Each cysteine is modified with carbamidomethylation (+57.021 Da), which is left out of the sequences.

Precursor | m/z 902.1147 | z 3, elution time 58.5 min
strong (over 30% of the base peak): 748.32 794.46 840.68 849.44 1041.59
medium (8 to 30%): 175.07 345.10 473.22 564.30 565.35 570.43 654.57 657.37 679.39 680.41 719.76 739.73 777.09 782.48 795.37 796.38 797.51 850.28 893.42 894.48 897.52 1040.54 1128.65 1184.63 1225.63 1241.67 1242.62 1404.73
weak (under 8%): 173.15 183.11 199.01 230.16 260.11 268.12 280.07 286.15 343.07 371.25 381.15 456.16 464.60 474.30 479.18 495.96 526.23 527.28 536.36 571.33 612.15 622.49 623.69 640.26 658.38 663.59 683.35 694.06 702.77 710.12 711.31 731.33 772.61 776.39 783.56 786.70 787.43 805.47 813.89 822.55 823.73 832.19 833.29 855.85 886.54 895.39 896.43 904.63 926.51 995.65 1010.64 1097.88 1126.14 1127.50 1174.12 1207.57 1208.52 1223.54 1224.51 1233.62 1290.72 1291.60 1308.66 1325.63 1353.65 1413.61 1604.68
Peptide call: ATSPGPTDLETRSPSPISISSSETSSI
Est. probability: 0.80
Peak assignments:
mz,ion
173.15,b2
260.11,b3
536.36,y5
612.15,b7
657.37,b13 2+
797.51,y8
840.68,b9
1041.59,b21 2+
1207.57,y12

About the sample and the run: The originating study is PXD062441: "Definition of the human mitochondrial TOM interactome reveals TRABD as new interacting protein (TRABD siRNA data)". Origin (species): Homo sapiens. The sample: strain: HEK293 Flp-In T-REx; material: whole cell lysate; medium: SILAC DMEM high glucose with 10% dialyzed FBS; time: 72 h after siRNA transfection; silac mix: TRABD siRNA versus non-targeting siRNA. enzyme=trypsin. Spectra were recorded on Orbitrap Ascend using HCD fragmentation. Fragment m/z values are accurate only to about 0.5.